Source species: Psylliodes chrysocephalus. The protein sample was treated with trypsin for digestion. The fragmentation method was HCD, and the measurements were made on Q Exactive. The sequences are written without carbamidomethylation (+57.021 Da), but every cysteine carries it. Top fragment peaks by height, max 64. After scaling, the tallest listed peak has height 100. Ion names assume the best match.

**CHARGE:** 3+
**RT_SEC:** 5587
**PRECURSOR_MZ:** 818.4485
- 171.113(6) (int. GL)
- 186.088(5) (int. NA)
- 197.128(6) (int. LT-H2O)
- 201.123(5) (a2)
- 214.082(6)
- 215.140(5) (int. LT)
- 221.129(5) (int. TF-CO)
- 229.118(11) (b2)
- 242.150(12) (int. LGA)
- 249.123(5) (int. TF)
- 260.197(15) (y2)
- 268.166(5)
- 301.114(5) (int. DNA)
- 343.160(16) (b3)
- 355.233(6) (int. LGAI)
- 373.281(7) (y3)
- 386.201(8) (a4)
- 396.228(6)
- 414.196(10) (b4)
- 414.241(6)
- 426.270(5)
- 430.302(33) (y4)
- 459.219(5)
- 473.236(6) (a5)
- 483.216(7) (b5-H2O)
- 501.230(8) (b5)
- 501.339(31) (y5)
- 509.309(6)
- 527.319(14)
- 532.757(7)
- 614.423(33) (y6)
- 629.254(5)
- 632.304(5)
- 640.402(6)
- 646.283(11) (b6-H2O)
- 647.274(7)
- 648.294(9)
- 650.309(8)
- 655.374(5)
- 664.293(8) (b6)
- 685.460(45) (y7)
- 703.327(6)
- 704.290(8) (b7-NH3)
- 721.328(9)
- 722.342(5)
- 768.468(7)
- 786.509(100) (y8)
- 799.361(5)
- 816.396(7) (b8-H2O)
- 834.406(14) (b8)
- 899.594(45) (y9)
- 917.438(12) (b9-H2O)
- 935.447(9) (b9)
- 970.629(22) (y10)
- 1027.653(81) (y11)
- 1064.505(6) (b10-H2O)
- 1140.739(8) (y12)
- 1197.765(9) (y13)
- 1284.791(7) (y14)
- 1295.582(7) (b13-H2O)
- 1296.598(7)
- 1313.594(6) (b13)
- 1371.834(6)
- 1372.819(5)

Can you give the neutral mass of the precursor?
It comes to 2452.324 Da, via (m/z − 1.00728) × 3.

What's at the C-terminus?
That is lysine (K).

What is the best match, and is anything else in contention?
LDNASYGLTFSSGLGAITAIAGLLK
Confidence: 0.99

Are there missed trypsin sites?
No, none.

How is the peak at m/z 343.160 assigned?
At m/z 343.160: b3, corresponding to the first 3 residues (LDN), charge 1+.

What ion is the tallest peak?
m/z 786.509: y8, the last 8 residues (TAIAGLLK), charge 1+.